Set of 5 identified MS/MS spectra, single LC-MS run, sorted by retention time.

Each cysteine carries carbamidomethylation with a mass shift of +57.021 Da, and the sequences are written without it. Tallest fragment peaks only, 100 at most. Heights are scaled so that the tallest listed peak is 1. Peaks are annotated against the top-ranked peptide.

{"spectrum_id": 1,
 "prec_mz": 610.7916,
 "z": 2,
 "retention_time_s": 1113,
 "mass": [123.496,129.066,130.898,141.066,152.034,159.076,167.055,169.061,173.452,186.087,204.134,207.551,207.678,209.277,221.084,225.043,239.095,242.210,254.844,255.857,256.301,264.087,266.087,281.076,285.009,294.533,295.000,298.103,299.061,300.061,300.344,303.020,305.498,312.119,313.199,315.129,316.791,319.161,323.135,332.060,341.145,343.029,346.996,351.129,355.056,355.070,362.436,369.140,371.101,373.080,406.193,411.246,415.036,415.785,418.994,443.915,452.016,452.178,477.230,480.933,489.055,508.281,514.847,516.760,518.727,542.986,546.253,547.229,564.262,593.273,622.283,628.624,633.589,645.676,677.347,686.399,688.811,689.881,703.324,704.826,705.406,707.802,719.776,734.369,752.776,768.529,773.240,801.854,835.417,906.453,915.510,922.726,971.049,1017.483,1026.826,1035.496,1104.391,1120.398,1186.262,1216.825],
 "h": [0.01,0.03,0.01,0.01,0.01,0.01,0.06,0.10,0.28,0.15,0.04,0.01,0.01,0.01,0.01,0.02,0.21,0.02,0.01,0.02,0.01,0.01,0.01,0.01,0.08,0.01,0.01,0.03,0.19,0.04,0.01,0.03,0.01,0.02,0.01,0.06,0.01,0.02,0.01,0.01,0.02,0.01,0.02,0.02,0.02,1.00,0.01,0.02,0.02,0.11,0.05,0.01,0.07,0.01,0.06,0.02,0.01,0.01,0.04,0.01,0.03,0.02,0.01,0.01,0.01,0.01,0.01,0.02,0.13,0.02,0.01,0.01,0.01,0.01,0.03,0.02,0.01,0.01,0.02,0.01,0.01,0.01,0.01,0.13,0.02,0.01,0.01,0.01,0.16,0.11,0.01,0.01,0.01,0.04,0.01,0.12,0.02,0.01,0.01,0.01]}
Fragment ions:
| m/z | ion |
|---|---|
| 204.13 | y(2) +GK |
| 319.16 | y(3) +D |
| 406.19 | y(4) +S |
| 477.23 | y(5) +A |
| 564.26 | y(6) +S |
| 677.35 | y(7) +I |
| 734.37 | y(8) +G |
| 835.42 | y(9) +T |
| 906.45 | y(10) +A |
| 1035.50 | y(11) +E |
| 186.09 | b(2) +GQ |
| 315.13 | b(3) +E |
| 546.25 | y(6)-H2O |
| 1017.48 | y(11)-H2O |
| 169.06 | b(2)-NH3 |
| 298.10 | b(3)-NH3 |
| 369.14 | b(4)-NH3 |
Putative peptide: GQEATGISASDGK, 0.99
PTMs: none; Intensity explained: 28%; Bond coverage: 10 of 12; Residues whose order the peaks leave open: G1-Q2, G12-K13

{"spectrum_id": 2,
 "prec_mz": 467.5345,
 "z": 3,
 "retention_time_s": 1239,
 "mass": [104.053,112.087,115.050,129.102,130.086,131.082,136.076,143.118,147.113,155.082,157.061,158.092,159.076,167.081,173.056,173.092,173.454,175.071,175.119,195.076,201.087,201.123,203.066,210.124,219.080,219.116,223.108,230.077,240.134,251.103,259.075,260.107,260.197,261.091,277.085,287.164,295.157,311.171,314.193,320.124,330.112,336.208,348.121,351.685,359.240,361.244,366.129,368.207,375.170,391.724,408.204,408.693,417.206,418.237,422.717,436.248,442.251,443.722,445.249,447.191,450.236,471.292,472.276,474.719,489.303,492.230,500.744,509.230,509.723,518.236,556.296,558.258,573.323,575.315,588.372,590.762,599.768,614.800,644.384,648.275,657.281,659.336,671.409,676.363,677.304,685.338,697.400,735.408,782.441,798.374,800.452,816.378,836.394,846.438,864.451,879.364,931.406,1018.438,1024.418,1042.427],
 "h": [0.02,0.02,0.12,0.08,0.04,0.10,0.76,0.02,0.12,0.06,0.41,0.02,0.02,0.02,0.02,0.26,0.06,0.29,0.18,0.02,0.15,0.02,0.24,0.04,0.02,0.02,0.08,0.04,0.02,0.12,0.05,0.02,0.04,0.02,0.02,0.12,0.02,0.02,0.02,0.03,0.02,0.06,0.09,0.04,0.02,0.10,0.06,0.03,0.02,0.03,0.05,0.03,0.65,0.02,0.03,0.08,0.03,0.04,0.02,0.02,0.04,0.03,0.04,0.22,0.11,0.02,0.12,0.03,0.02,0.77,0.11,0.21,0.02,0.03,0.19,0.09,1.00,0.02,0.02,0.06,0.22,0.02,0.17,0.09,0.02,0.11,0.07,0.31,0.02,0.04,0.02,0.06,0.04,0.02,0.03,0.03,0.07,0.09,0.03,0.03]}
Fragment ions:
| m/z | ion |
|---|---|
| 175.12 | y(1) +R |
| 573.32 | y(4) +NQR |
| 287.16 | y(4)++ |
| 351.69 | y(5)++ +E |
| 417.21 | y(6)++ +M |
| 474.72 | y(7)++ +D |
| 518.24 | y(8)++ +S |
| 599.77 | y(9)++ +Y |
| 657.28 | y(10)++ +D |
| 203.07 | b(2) +SD |
| 366.13 | b(3) +Y |
| 158.09 | y(1)-NH3 |
| 314.19 | y(2)-NH3 |
| 442.25 | y(3)-NH3 |
| 556.30 | y(4)-NH3 |
| 685.34 | y(5)-NH3 |
| 816.38 | y(6)-NH3 |
| 408.20 | y(6)-H2O++ |
| 408.69 | y(6)-NH3++ |
| 931.41 | y(7)-NH3 |
| 1018.44 | y(8)-NH3 |
| 509.23 | y(8)-H2O++ |
| 509.72 | y(8)-NH3++ |
| 590.76 | y(9)-H2O++ |
| 648.28 | y(10)-H2O++ |
| 348.12 | b(3)-H2O |
| 175.07 | a(2) |
| 223.11 | int YS-CO |
| 251.10 | int YS |
| 261.09 | int ME |
| 104.05 | immonium M |
| 112.09 | immonium R-NH3 |
| 136.08 | immonium Y |
Putative peptide: SDYSDMENQRR, 0.99
PTMs: none; Intensity explained: 58%; Bond coverage: 8 of 10; Residues whose order the peaks leave open: N8-R10
Another precursor seems to contribute: AEM(ox)VQTLK, charge 2, m/z 468.25; its peaks: y(1) 147.11, b(2) 201.09, y(2) 260.20, y(3) 361.24, b(4) 447.19, y(4) 489.30, y(5) 588.37, y(6) 735.41, y(7) 864.45

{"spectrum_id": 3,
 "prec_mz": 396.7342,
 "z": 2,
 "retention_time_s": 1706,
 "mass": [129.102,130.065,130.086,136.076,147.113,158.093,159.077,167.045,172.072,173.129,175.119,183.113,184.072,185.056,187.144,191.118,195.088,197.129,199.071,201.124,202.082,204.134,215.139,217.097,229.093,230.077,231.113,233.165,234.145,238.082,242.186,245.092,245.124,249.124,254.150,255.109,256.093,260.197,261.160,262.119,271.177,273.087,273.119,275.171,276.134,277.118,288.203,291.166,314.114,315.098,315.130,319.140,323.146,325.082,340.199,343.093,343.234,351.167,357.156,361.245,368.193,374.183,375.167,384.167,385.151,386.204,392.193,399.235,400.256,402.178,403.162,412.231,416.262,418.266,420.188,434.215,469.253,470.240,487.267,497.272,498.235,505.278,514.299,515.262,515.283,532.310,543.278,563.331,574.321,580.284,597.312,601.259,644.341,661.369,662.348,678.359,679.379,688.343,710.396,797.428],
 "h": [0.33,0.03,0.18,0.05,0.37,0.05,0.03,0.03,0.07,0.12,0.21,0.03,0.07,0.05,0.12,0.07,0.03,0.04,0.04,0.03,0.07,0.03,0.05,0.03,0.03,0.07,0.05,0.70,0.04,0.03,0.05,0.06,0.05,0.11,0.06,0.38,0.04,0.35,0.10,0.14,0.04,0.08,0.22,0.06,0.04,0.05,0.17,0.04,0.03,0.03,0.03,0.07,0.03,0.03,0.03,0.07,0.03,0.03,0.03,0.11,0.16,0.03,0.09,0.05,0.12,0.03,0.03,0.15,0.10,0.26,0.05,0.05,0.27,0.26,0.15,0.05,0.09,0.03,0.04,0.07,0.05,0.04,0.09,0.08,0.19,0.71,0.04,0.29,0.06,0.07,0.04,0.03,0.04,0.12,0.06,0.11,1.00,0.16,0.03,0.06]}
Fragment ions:
| m/z | ion |
|---|---|
| 147.11 | y(1) +K |
| 260.20 | y(2) +I |
| 361.25 | y(3) +T |
| 418.27 | y(4) +G |
| 532.31 | y(5) +N |
| 679.38 | y(6) +F |
| 261.16 | b(2) +IF |
| 129.10 | y(1)-H2O |
| 130.09 | y(1)-NH3 |
| 242.19 | y(2)-H2O |
| 343.23 | y(3)-H2O |
| 400.26 | y(4)-H2O |
| 201.12 | y(4)-NH3++ |
| 514.30 | y(5)-H2O |
| 515.28 | y(5)-NH3 |
| 661.37 | y(6)-H2O |
| 662.35 | y(6)-NH3 |
| 515.26 | b(5)-H2O |
| 233.17 | a(2) |
| 159.08 | int GT |
| 172.07 | int NG |
| 187.14 | int TI-CO |
| 197.13 | int TI-H2O |
| 215.14 | int TI |
| 255.11 | int NGT-H2O |
| 262.12 | int FN |
| 273.12 | int NGT |
| 319.14 | int FNG |
| 386.20 | int NGTI |
| 420.19 | int FNGT |
Putative peptide: IFNGTIK, 0.90; else LFNGTIK, 0.05
Mass alone cannot separate the I and L versions.
PTMs: none; Intensity explained: 56%; Bond coverage: 6 of 6; Residues whose order the peaks leave open: none

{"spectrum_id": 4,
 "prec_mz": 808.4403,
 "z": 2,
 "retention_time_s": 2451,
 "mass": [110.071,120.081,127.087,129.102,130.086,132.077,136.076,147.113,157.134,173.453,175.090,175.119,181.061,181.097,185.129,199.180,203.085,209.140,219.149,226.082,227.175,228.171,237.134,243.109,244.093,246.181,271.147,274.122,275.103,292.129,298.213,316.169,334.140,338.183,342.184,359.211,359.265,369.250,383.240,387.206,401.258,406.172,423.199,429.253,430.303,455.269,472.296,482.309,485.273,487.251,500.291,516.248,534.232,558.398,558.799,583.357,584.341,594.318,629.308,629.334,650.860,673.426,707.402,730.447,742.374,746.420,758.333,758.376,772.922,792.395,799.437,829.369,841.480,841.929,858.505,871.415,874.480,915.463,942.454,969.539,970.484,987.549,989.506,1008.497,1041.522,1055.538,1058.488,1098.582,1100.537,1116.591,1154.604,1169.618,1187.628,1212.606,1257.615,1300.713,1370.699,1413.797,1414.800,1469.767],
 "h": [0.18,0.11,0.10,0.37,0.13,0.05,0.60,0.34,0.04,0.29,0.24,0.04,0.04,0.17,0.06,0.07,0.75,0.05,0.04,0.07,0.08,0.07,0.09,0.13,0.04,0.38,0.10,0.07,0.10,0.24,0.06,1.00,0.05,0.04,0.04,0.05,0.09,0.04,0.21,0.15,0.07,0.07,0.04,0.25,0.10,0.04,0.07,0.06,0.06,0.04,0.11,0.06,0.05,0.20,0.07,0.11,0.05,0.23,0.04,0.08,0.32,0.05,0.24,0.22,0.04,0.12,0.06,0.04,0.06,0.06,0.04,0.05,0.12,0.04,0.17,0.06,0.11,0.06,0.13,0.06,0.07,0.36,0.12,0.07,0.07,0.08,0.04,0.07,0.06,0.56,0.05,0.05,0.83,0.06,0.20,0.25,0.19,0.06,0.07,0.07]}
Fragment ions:
| m/z | ion |
|---|---|
| 147.11 | y(1) +K |
| 246.18 | y(2) +V |
| 359.27 | y(3) +I |
| 430.30 | y(4) +A |
| 558.40 | y(5) +K |
| 673.43 | y(6) +D |
| 730.45 | y(7) +G |
| 858.51 | y(8) +Q |
| 987.55 | y(9) +E |
| 1116.59 | y(10) +E |
| 558.80 | y(10)++ |
| 1187.63 | y(11) +A |
| 594.32 | y(11)++ |
| 1300.71 | y(12) +L |
| 650.86 | y(12)++ |
| 1413.80 | y(13) +L |
| 707.40 | y(13)++ |
| 772.92 | y(14)++ +M |
| 203.09 | b(2) +AM |
| 316.17 | b(3) +L |
| 429.25 | b(4) +L |
| 500.29 | b(5) +A |
| 629.33 | b(6) +E |
| 758.38 | b(7) +E |
| 1058.49 | b(10) +QGD |
| 1257.62 | b(12) +KA |
| 629.31 | b(12)++ |
| 1370.70 | b(13) +I |
| 1469.77 | b(14) +V |
| 129.10 | y(1)-H2O |
| 130.09 | y(1)-NH3 |
| 228.17 | y(2)-H2O |
| 841.48 | y(8)-NH3 |
| 969.54 | y(9)-H2O |
| 485.27 | y(9)-H2O++ |
| 1098.58 | y(10)-H2O |
| 1169.62 | y(11)-H2O |
| 175.09 | a(2) |
| 401.26 | a(4) |
| 472.30 | a(5) |
| 799.44 | p-H2O++ |
| 157.13 | int LA-CO |
| 185.13 | int LA |
| 199.18 | int LL-CO |
| 227.18 | int LL |
| 298.21 | int LLA |
| 1414.80 | y(13) iso1 |
Putative peptide: AMLLAEEQGDKAIVK, 0.99
PTMs: none; Intensity explained: 65%; Bond coverage: 14 of 14; Residues whose order the peaks leave open: none

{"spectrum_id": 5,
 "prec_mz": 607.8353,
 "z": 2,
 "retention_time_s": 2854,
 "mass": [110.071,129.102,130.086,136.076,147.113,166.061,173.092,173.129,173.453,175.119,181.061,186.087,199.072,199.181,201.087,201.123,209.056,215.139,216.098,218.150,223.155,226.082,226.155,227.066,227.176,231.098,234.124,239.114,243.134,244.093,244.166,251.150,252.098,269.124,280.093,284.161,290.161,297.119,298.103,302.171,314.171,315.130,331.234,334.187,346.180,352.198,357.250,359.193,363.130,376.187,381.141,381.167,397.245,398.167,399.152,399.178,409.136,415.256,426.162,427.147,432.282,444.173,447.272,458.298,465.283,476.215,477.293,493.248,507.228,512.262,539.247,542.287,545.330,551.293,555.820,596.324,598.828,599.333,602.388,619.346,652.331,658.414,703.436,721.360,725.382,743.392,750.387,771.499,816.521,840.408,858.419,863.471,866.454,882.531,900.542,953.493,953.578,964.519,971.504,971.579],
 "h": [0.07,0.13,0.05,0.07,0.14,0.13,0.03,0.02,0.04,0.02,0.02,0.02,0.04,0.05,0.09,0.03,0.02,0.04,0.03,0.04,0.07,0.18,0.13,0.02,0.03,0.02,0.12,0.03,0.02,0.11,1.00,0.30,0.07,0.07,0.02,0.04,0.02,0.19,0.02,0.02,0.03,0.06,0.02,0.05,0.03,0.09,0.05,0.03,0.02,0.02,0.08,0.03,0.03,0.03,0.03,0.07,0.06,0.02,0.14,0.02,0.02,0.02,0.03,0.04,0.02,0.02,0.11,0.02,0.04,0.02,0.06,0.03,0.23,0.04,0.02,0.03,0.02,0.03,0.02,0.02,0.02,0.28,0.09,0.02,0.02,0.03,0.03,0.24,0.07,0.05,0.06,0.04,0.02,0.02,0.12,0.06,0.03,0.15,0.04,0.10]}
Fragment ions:
| m/z | ion |
|---|---|
| 147.11 | y(1) +K |
| 244.17 | y(2) +P |
| 357.25 | y(3) +L |
| 458.30 | y(4) +T |
| 545.33 | y(5) +S |
| 658.41 | y(6) +L |
| 771.50 | y(7) +L |
| 900.54 | y(8) +E |
| 971.58 | y(9) +A |
| 244.09 | b(2) +EN |
| 315.13 | b(3) +A |
| 444.17 | b(4) +E |
| 858.42 | b(8) |
| 971.50 | b(9) +L |
| 129.10 | y(1)-H2O |
| 130.09 | y(1)-NH3 |
| 226.16 | y(2)-H2O |
| 882.53 | y(8)-H2O |
| 226.08 | b(2)-H2O |
| 227.07 | b(2)-NH3 |
| 297.12 | b(3)-H2O |
| 298.10 | b(3)-NH3 |
| 426.16 | b(4)-H2O |
| 427.15 | b(4)-NH3 |
| 539.25 | b(5)-H2O |
| 652.33 | b(6)-H2O |
| 840.41 | b(8)-H2O |
| 953.49 | b(9)-H2O |
| 216.10 | a(2) |
| 598.83 | p-H2O++ |
| 173.09 | int AE-CO |
| 173.13 | int LS-CO |
| 186.09 | int NA |
| 199.18 | int LL-CO |
| 201.09 | int AE |
| 201.12 | int LS |
| 215.14 | int TL |
| 227.18 | int LL |
| 243.13 | int EL |
| 284.16 | int LST-H2O |
| 302.17 | int LST |
| 314.17 | int AEL |
| 415.26 | int LLST |
| 599.33 | p-H2O++ iso1 |
Putative peptide: ENAELLSTLPK, 0.99
PTMs: none; Intensity explained: 60%; Bond coverage: 9 of 10; Residues whose order the peaks leave open: E1-N2

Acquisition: Species listed for the study: Sulfurospirillum multivorans and Sulfurospirillum cavolei NBRC 109482. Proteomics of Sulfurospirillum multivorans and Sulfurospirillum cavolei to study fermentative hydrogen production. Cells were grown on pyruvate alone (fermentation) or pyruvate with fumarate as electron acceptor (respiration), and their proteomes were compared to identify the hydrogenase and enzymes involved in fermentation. Experimental condition: material: cells; extract: crude extract, short SDS gel cleanup. The digesting enzyme was trypsin. Instrument and fragmentation method: Orbitrap Fusion, HCD.